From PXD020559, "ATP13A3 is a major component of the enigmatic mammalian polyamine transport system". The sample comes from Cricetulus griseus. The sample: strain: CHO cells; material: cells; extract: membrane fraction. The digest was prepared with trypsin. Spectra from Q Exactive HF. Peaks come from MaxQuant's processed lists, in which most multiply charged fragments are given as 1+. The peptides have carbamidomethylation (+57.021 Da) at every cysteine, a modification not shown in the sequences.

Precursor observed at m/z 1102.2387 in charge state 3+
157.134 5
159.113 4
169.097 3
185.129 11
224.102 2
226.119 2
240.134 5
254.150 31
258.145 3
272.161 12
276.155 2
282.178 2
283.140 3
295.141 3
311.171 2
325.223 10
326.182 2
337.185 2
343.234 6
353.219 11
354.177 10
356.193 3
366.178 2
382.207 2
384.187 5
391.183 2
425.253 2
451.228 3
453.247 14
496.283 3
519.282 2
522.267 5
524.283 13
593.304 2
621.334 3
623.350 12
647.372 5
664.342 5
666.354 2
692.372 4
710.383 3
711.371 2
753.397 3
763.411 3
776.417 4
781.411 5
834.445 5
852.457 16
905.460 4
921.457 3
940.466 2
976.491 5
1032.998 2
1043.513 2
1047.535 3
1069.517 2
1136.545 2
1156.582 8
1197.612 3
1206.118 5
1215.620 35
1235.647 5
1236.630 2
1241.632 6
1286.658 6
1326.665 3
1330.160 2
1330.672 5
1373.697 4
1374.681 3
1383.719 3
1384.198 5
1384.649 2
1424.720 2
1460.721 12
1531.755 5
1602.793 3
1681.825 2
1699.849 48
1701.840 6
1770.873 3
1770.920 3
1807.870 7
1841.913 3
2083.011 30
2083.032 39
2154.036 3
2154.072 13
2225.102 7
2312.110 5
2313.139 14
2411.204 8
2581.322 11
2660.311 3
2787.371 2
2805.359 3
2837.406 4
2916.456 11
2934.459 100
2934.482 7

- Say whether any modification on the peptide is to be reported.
  No.

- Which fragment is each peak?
  1699.849 y_17; 2083.032 y_22; 1215.620 y_11; 254.150 b_3-H2O; 453.247 internal PAGGAV; 2154.072 y_23; 272.161 b_3; 1460.721 y_14; 353.219 b_4-H2O; 2581.322 y_28; 185.129 b_2; 2916.456 y_33-H2O; 354.177 internal PAGGA; 2411.204 y_26; 1156.582 y_25(2+); 2934.482 y_33; 2225.102 y_24; 1286.658 y_12; 1241.632 y_27(2+); 240.134 internal AAP; 2312.110 y_25; 157.134 a_2; 647.372 y_5; 1531.755 y_15; 384.187 internal PGSAA; 1206.118 y_26(2+); 976.491 y_8; 2837.406 y_32; 905.460 y_7; 776.417 y_6; 1373.697 y_13; 1374.681 y_31-H2O(2+); 1770.873 y_18; 1047.535 y_9; 283.140 internal PAGG; 1197.612 y_11-H2O; 169.097 internal PA; 1383.719 y_31(2+); 1841.913 y_19; 1602.793 y_16; 1326.665 y_29(2+); 258.145 y_2-H2O; 921.457 y_19(2+); 226.119 internal PAG; 519.282 y_4; 311.171 internal AAPA; 1032.998 y_22-H2O(2+); 1681.825 y_17-H2O; 276.155 y_2; 391.183 y_3

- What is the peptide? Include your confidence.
  LASVPAGGAVAVSAAPGSAAPAASSAPAAAEEKKDEK [very high]

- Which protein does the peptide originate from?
  Large ribosomal subunit protein P2 (Rplp2, G3I3H2), residues 62 to 98.

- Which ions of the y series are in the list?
  y2, y3, y4, y5, y6, y7, y8, y9, y11, y12, y13, y14, y15, y16, y17, y18, y19, y22, y23, y24, y25, y26, y27, y28, y29, y31, y32 and y33.

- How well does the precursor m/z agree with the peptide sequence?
  Compared with the calculated m/z (1102.2388), the error amounts to -0.1 ppm.

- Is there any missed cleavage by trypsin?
  The peptide has 2, after K33 and K34.